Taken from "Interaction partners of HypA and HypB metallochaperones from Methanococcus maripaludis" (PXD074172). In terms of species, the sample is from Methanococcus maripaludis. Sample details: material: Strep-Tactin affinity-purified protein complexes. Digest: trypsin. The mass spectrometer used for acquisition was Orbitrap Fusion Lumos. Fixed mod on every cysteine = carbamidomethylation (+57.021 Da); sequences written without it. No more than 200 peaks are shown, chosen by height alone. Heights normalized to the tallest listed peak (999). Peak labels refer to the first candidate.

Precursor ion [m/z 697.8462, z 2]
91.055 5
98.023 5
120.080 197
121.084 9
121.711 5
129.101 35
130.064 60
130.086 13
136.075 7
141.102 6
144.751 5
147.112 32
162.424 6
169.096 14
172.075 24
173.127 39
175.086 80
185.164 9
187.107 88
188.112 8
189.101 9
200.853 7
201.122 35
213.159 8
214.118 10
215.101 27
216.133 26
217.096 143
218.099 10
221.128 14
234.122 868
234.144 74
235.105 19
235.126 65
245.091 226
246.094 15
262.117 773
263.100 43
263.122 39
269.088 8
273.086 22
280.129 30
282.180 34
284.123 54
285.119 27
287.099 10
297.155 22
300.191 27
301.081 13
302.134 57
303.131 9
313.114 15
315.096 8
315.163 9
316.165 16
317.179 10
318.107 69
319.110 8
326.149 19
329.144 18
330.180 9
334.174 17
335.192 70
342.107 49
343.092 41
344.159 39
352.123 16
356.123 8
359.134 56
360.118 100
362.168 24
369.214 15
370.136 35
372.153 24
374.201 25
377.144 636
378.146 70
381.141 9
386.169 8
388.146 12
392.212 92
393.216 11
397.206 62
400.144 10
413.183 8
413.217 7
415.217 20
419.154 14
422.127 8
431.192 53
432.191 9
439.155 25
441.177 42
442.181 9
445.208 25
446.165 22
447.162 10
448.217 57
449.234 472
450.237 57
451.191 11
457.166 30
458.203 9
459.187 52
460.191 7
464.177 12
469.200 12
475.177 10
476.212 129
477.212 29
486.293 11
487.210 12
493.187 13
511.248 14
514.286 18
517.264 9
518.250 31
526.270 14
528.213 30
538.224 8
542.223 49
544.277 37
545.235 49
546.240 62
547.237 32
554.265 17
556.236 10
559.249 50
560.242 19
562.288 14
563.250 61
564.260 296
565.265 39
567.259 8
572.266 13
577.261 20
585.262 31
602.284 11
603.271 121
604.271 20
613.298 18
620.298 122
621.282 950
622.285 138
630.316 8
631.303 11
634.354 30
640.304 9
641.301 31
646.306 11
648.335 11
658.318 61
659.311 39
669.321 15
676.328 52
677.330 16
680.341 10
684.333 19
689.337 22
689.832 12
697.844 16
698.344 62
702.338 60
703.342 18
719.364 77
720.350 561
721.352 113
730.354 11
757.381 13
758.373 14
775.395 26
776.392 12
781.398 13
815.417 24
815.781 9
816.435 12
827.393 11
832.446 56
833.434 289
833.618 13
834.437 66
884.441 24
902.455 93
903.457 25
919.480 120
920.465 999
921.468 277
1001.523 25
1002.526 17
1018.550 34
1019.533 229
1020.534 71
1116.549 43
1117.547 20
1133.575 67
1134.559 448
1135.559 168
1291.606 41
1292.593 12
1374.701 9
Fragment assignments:
- 147.112: y1+
- 234.144: y2+
- 335.192: y3+
- 392.212: y4+
- 449.234: y5+
- 620.298: y7+
- 719.364: y8+
- 832.446: y9+
- 919.480: y10+
- 1018.550: y11+
- 1133.575: y12+
- 262.117: b2+
- 377.144: b3+
- 476.212: b4+
- 676.328: b6+
- 775.395: b7+
- 129.101: y1-H2O+
- 130.086: y1-NH3+
- 216.133: y2-H2O+
- 317.179: y3-H2O+
- 374.201: y4-H2O+
- 602.284: y7-H2O+
- 603.271: y7-NH3+
- 702.338: y8-NH3+
- 815.417: y9-NH3+
- 902.455: y10-NH3+
- 1001.523: y11-NH3+
- 1116.549: y12-NH3+
- 245.091: b2-NH3+
- 359.134: b3-H2O+
- 360.118: b3-NH3+
- 458.203: b4-H2O+
- 459.187: b4-NH3+
- 545.235: b5-H2O+
- 658.318: b6-H2O+
- 757.381: b7-H2O+
- 758.373: b7-NH3+
- 234.122: a2+
- 448.217: a4+
- 648.335: a6+
- 689.337: prec-NH3++
- 697.844: prec++
- 169.096: VS-H2O internal
- 173.127: SL-CO internal
- 185.164: LV-CO internal
- 187.107: VS internal
- 201.122: SL internal
- 213.159: LV internal
- 215.101: DV internal
- 235.105: FD-CO internal
- 263.100: FD internal
- 282.180: VSL-H2O internal
- 284.123: DVS-H2O internal
- 300.191: VSL internal
- 302.134: DVS internal
- 303.131: GGTS internal
- 362.168: FDV internal
- 415.217: DVSL internal
- 120.080: immonium F
- 121.084: immonium F iso1
- 235.126: a2+ iso1
- 246.094: b2-NH3+ iso1
- 263.122: b2+ iso1
- 378.146: b3+ iso1
- 393.216: y4+ iso1
- 450.237: y5+ iso1
- 460.191: b4-NH3+ iso1
- 477.212: b4+ iso1
- 604.271: y7-NH3+ iso1
- 677.330: b6+ iso1
- 703.342: y8-NH3+ iso1
- 776.392: b7+ iso1
- 903.457: y10-NH3+ iso1
- 1002.526: y11-NH3+ iso1
- 1117.547: y12-NH3+ iso1
Rank 1: NFDVSLVGNGGTSK (confidence 0.99)
Elemental formula: C59H95N17O22
Theoretical neutral mass: 1393.6838 Da
Error: -4.2 ppm
Matched intensity: 46%
Backbone bonds with an ion: 11 of 13
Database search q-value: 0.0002
Measured neutral mass: 1393.678 Da
Order not fixed by the main ion series: N1-F2, G8-N9